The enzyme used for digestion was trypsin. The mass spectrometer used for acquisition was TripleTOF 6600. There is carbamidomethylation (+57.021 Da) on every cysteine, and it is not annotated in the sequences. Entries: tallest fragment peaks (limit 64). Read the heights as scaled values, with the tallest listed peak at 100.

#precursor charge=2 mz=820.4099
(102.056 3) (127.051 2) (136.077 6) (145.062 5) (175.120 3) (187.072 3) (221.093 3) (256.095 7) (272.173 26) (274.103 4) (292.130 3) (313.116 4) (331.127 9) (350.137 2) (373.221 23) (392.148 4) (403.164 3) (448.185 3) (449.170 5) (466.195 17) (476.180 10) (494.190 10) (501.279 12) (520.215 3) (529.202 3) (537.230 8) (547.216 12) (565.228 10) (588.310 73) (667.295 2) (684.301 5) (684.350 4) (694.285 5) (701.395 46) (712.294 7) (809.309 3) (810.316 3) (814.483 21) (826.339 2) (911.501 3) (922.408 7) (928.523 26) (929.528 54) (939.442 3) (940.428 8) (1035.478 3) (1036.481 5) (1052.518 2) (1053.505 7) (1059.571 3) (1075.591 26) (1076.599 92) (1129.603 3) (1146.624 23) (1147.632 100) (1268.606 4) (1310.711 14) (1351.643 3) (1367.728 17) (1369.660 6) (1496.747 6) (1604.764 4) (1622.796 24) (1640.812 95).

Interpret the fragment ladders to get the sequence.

The neutral mass of the precursor (m/z 820.4099, 2+) is 1638.805 Da.

y ladder as read from the C-terminus, with water plus a proton (19.018) as the base:
y1 175.120: +156.102 = R
y2 272.173: +97.053 = P
y3 373.221: +101.048 = T
y4 501.279: +128.058 = Q
y5 588.310: +87.031 = S
y6 701.395: +113.085 = L/I
y7 814.483: +113.088 = L/I
y8 928.523: +114.040 = N
y9 1075.591: +147.068 = F
y10 1146.624: +71.033 = A
Step from the last y ion to MH+: 493.19 = an unassigned stretch

Reading the b ions from the N-terminus, with a proton (1.007) as the start:
b2 145.062: +144.055 = possibly G + S
b3 274.103: +129.041 = E
b4 331.127: +57.024 = G
b5 494.190: +163.063 = Y
b6 565.228: +71.038 = A
b7 712.294: +147.066 = F
b8 826.339: +114.045 = N
b10 1052.518: +226.179 = a gap consistent with L/I + L/I

What the steps support is [144.055 Da]EGYAFNLLSQTPR; they leave the rest open. L is written for L/I.

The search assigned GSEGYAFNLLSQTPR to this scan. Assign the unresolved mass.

GS accounts for the 144.055 gap (calc. 144.053).
The peptide's calculated mass is 1638.800 Da.

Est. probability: 99%
Fragment annotation:
- imm. E, 102.056
- b2-H2O, 127.051
- imm. Y, 136.077
- b2, 145.062
- y1, 175.120
- int. EG, 187.072
- int. GY, 221.093
- b3-H2O, 256.095
- y2, 272.173
- b3, 274.103
- int. GYA, 292.130
- b4-H2O, 313.116
- b4, 331.127
- int. EGY, 350.137
- y3, 373.221
- a5, 466.195
- b5-H2O, 476.180
- b5, 494.190
- y4, 501.279
- a6, 537.230
- b6-H2O, 547.216
- b6, 565.228
- y5, 588.310
- a7, 684.301
- b7-H2O, 694.285
- y6, 701.395
- b7, 712.294
- b8-NH3, 809.309
- y7, 814.483
- b8, 826.339
- y8-NH3, 911.501
- b9-NH3, 922.408
- y8, 928.523
- b10-NH3, 1035.478
- b10, 1052.518
- y9, 1075.591
- y10-NH3, 1129.603
- y10, 1146.624